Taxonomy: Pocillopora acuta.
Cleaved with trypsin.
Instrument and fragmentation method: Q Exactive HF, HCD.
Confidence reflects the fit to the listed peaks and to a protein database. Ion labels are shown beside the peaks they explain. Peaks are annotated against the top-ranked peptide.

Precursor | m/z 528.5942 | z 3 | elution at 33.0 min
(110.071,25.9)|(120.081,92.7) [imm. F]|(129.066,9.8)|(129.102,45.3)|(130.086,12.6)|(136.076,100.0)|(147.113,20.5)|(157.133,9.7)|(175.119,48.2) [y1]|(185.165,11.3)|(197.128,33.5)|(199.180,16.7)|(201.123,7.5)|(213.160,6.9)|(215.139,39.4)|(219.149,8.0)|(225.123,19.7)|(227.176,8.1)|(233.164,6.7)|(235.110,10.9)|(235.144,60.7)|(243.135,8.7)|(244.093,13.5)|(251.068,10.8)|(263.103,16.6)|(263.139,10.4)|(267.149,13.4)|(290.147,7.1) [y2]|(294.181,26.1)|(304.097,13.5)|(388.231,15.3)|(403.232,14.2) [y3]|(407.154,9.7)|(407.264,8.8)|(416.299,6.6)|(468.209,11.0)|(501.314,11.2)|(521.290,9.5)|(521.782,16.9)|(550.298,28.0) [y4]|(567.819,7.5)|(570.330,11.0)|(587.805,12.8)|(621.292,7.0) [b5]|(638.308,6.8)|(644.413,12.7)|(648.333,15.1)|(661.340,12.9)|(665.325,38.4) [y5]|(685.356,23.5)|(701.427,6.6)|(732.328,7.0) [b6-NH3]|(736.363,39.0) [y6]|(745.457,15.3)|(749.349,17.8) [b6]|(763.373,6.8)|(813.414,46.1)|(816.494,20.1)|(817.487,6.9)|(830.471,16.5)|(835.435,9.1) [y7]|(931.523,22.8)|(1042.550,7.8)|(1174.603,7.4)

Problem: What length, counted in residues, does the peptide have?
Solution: Number of residues: 13.

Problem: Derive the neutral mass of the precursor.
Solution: M = (m/z − 1.00728) × 3 = 1582.761 Da.

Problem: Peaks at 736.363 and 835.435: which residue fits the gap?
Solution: The gap equals 99.072 and corresponds to valine (V), which has a residue mass of 99.068.

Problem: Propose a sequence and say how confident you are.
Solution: TKDFEQVADFIDR 99%
Probably co-isolated: YVFDQDATDLLKR, charge 3, m/z 528.61; its peaks: 263.14 is b2, 416.30 is y3, 644.41 is y5, 745.46 is y6, 816.49 is y7, 931.52 is y8, 1174.60 is y10